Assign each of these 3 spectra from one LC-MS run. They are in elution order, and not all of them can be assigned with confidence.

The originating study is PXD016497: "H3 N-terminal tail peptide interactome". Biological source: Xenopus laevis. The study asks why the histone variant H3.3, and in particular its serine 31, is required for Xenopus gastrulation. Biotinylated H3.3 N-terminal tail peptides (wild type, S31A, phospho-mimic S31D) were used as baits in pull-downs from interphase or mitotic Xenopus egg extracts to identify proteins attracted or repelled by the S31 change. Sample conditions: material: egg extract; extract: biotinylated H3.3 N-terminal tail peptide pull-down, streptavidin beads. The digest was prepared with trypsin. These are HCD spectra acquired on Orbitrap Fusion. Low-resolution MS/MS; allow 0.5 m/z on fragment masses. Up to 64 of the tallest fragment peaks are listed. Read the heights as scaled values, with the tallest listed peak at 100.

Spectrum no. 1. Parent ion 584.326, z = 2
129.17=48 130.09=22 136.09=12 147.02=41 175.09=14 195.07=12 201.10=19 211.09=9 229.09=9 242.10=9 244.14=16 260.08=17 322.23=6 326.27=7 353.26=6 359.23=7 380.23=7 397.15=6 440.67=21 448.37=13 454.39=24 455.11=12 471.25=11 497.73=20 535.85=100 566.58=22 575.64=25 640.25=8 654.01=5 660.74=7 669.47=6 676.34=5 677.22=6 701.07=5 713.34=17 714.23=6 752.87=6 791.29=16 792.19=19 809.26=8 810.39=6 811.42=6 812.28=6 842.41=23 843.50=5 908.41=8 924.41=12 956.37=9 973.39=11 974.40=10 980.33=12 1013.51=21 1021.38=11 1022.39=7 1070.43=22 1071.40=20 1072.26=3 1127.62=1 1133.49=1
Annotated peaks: 147.02 (y1) | 260.08 (y2) | 359.23 (y3) | 713.34 (y6) | 842.41 (y7) | 973.39 (y8) | 1070.43 (y9) | 535.85 (y9(2+)) | 195.07 (b2) | 326.27 (b3) | 455.11 (b4) | 809.26 (b7) | 908.41 (b8) | 1021.38 (b9) | 129.17 (y1-H2O) | 242.10 (y2-H2O) | 471.25 (y4-NH3) | 791.29 (b7-H2O) | 792.19 (b7-NH3) | 714.23 (y6 isotope) | 843.50 (y7 isotope) | 1022.39 (b9 isotope)
Putative peptide: PPMEKPEVIK [0.99]
Modified residues: none
Share of listed intensity explained: 51%
Bonds covered: 7 of 9

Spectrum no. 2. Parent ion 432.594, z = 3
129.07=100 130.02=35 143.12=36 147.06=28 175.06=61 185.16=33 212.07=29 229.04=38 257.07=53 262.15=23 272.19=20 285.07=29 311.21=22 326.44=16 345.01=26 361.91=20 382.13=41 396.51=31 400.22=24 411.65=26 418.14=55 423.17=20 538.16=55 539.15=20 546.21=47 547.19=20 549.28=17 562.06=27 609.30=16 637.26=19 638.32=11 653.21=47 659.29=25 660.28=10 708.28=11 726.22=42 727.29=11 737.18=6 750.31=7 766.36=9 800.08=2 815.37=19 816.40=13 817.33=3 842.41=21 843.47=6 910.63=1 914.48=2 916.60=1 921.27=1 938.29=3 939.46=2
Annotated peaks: 147.06 (y1) | 262.15 (y2) | 418.14 (y4) | 546.21 (y5) | 659.29 (y6) | 815.37 (y8) | 914.48 (y9) | 212.07 (b2) | 311.21 (b3) | 382.13 (b4) | 538.16 (b6) | 637.26 (b7) | 750.31 (b8) | 129.07 (y1-H2O) | 539.15 (b6 isotope) | 547.19 (y5 isotope) | 660.28 (y6 isotope) | 816.40 (y8 isotope)
Putative peptide: QT(-18.01)VAVGVIKGVDK [0.65] or another sequence or form [0.35]

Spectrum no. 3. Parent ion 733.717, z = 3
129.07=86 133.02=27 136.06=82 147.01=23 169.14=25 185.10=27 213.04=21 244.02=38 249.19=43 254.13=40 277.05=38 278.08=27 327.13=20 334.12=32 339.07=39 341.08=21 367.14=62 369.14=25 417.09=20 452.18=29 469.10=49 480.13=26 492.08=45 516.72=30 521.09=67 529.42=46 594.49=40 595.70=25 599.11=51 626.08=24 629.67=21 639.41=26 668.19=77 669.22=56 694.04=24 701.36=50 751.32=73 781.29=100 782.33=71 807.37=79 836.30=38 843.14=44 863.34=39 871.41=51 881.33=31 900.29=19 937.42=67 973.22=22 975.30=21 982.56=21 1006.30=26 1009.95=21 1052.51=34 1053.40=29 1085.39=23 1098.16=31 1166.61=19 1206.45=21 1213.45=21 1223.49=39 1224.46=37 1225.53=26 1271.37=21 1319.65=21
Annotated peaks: 147.01 (y1) | 521.09 (y5) | 668.19 (y6) | 781.29 (y7) | 937.42 (y9) | 1052.51 (y10) | 1166.61 (y11) | 1223.49 (y12) | 277.05 (b2) | 334.12 (b3) | 863.34 (b8) | 1319.65 (b13) | 129.07 (y1-H2O) | 417.09 (y4-NH3) | 1206.45 (y12-NH3) | 982.56 (b19-H2O(2+)) | 249.19 (a2 or b4(2+)) | 469.10 (y9(2+) or a4) | 136.06 (immonium Y) | 1053.40 (y10 isotope) | 1224.46 (y12 isotope)
Putative peptide: IYGYPVGIIGNN(+0.98)GVLFSESAK [0.95]
Modified residues: deamidation on N12
Share of listed intensity explained: 39%
Bonds covered: 12 of 20